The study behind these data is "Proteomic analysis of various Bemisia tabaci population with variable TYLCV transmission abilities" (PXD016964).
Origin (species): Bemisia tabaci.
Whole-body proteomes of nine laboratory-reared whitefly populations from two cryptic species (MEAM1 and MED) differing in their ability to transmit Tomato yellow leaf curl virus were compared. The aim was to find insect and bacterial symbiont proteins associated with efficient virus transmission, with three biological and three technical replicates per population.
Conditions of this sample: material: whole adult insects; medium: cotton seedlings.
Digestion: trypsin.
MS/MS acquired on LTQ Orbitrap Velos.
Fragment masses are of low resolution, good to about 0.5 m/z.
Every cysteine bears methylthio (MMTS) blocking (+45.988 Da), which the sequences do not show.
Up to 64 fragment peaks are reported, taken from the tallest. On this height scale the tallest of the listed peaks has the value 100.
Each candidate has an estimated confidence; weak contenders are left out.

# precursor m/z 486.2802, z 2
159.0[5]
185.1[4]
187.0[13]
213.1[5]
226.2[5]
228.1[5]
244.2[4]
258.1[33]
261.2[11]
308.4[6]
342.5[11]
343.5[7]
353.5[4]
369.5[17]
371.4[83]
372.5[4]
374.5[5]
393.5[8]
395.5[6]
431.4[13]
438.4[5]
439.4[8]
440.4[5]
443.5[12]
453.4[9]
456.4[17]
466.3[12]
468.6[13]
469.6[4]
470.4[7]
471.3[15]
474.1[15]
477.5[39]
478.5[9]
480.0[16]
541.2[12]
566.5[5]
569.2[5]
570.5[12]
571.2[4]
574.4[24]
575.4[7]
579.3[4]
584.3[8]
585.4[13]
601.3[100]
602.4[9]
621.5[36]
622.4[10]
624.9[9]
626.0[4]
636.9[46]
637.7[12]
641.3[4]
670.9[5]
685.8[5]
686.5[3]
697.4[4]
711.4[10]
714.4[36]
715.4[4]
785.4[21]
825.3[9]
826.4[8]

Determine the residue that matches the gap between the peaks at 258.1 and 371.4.
Peak-to-peak difference 113.3; matches leucine or isoleucine (L/I), residue mass 113.1.

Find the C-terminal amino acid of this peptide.
Lysine (K).

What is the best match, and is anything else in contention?
DAALLGGLNK, probability 99%

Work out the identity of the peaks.
159.0 (a2) | 187.0 (b2) | 258.1 (b3) | 261.2 (y2) | 371.4 (b4) | 372.5 (b4+i) | 393.5 (y8^2) | 431.4 (y4) | 466.3 (b5-H2O) | 477.5 (precursor-H2O^2) | 541.2 (b6) | 584.3 (y6-NH3) | 601.3 (y6) | 602.4 (y6+i) | 697.4 (y7-NH3) | 711.4 (b8) | 714.4 (y7) | 715.4 (y7+i) | 785.4 (y8) | 825.3 (b9)

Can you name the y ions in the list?
y2, y4, y6, y7 and y8.